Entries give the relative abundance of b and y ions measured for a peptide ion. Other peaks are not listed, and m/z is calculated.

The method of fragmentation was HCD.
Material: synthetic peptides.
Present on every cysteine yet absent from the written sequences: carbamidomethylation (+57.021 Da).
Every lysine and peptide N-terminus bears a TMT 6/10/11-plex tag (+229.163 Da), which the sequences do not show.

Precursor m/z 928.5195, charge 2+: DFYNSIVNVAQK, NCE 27
345.1971=73 = b1
376.2757=80 = y1
492.2656=46 = b2
504.3343=61 = y2
575.3714=100 = y3
655.3289=45 = b3
674.4398=25 = y4
756.4246=2 = y11++
769.3718=34 = b4
788.4828=71 = y5
856.4039=33 = b5
887.5512=66 = y6
969.4879=48 = b6
1000.6353=17 = y7
1068.5563=39 = b7
1087.6672=19 = y8
1182.5992=14 = b8
1201.7102=20 = y9
1281.6677=27 = b9
1480.7633=10 = b11
1511.8419=9 = y11

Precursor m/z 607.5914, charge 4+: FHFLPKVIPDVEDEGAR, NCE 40
175.1190=14 = y1
246.1561=2 = y2
257.6524=21 = b2++
303.1775=16 = y3
331.1866=41 = b3++
377.2386=19 = b1
387.7286=12 = b4++
410.2584=19 = b6+++
432.2201=31 = y4
436.2550=1 = b5++
443.2812=3 = b7+++
494.2225=3 = y9++
514.2975=100 = b2
547.2471=16 = y5
614.8840=17 = b6++
661.3660=32 = b3
664.4182=14 = b7++
676.2897=13 = y6
720.9602=6 = b8++
774.4500=13 = b4
775.3581=24 = y7
778.9277=1 = y12++
827.0001=4 = b10++
827.4541=12 = y13++
890.3850=14 = y8
987.4378=51 = y9
1100.5219=2 = y10
1199.5902=1 = y11

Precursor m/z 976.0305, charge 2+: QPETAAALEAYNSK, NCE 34
358.2288=100 = b1
376.2757=14 = y1
455.2816=1 = b2
463.3078=14 = y2
577.3507=14 = y3
584.3242=10 = b3
685.3718=7 = b4
740.4140=13 = y4
756.4089=9 = b5
797.4197=3 = y13++
811.4511=17 = y5
827.4460=10 = b6
898.4832=10 = b7
940.4937=13 = y6
1011.5672=6 = b8
1053.5778=7 = y7
1124.6149=7 = y8
1140.6099=6 = b9
1195.6520=6 = y9
1211.6470=3 = b10
1266.6891=3 = y10
1367.7368=4 = y11
1374.7102=1 = b11
1593.8322=14 = y13

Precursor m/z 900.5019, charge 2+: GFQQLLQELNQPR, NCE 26
175.1190=9 = y1
272.1717=93 = y2
287.1917=23 = b1
400.2303=33 = y3
434.2601=53 = b2
514.2732=37 = y4
562.3187=63 = b3
627.3573=100 = y5
690.3773=70 = b4
756.3999=49 = y6
757.4097=12 = y12++
803.4613=95 = b5
884.4584=86 = y7
916.5453=100 = b6
997.5425=86 = y8
1044.6040=53 = b7
1110.6266=49 = y9
1173.6465=98 = b8
1238.6852=56 = y10
1286.7306=40 = b9
1366.7438=44 = y11
1400.7736=30 = b10
1513.8121=16 = y12
1528.8322=70 = b11